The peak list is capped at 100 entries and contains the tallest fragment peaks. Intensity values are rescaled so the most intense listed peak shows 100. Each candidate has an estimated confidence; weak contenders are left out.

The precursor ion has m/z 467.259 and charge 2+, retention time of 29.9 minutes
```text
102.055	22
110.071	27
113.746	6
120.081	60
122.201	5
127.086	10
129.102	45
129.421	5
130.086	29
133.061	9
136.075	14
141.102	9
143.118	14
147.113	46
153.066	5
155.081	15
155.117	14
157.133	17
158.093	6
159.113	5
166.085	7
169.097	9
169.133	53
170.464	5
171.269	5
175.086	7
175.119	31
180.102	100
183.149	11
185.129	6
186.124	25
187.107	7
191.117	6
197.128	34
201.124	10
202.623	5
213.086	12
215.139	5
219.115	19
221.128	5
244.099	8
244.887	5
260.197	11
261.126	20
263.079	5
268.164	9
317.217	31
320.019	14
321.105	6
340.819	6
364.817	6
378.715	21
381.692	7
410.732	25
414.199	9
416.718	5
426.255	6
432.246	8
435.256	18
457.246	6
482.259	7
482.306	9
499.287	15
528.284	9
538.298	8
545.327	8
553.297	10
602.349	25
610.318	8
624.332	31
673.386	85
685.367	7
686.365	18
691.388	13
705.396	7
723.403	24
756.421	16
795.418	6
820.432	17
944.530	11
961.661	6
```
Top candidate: LM(+15.99)AGLDGIK
Estimated probability: 99%
From protein: Glutamine synthetase (glnA1, P9WN39)
Position in protein: 384-392
Organism: Mycobacterium tuberculosis
Observed mass: 932.503 Da
Peak labels: 129.10 [y1-H2O] | 130.09 [y1-NH3] | 147.11 [y1] | 197.13 [b2-CH4SO] | 260.20 [y2] | 261.13 [b2] | 268.16 [b3-CH4SO] | 317.22 [y3] | 432.25 [y4] | 435.26 [precursor-CH4SO++] | 545.33 [y5] | 553.30 [b6-CH4SO] | 602.35 [y6] | 610.32 [b7-CH4SO] | 673.39 [y7] | 723.40 [b8-CH4SO] | 756.42 [y8-CH4SO]

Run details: Species in the dataset: Homo sapiens and Mycobacterium tuberculosis H37Rv. For digestion, trypsin was used. The spectra were recorded on Q Exactive HF-X.